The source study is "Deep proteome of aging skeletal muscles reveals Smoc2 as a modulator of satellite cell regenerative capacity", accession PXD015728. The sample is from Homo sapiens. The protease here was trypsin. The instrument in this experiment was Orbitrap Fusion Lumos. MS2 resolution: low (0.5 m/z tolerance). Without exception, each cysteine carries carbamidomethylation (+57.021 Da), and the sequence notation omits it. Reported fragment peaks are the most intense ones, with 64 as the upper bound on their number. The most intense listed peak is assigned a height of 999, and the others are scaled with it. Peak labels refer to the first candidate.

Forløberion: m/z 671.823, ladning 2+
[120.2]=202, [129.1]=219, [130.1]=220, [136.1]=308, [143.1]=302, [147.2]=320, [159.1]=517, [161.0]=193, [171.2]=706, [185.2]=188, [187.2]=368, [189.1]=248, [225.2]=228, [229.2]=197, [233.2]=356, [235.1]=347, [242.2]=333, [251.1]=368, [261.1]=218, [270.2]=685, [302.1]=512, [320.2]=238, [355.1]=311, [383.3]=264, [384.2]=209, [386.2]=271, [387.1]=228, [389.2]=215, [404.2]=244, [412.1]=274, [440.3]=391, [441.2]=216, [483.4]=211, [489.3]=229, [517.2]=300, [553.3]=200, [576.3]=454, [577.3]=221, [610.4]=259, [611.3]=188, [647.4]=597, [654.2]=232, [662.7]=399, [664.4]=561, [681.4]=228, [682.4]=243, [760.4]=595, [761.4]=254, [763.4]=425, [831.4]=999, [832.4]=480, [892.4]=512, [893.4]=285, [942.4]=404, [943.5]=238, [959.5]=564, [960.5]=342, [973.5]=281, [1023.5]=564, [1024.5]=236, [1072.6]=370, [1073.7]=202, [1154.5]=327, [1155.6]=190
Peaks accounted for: 129.1 (y1-H2O), 147.2 (y1), 161.0 (a2), 189.1 (b2), 302.1 (b3-H2O), 320.2 (b3), 386.2 (y3-H2O), 404.2 (y3), 517.2 (y4), 662.7 (prec-H2O++), 664.4 (y5), 763.4 (y6), 892.4 (y7), 893.4 (y7 isotope), 1023.5 (y8), 1024.5 (y8 isotope), 1154.5 (y9), 1155.6 (y9 isotope)
Interpretation: STMMEVFLQEK (high, 99%)
PTMs: none
Molecular formula: C58H95N13O19S2
Bond coverage: 8 of 10
Taxon: Homo sapiens
Observed mass: 1341.631 Da
Specificity: one end was not made by the enzyme
Residues the ladder does not order: S1-T2, Q9-E10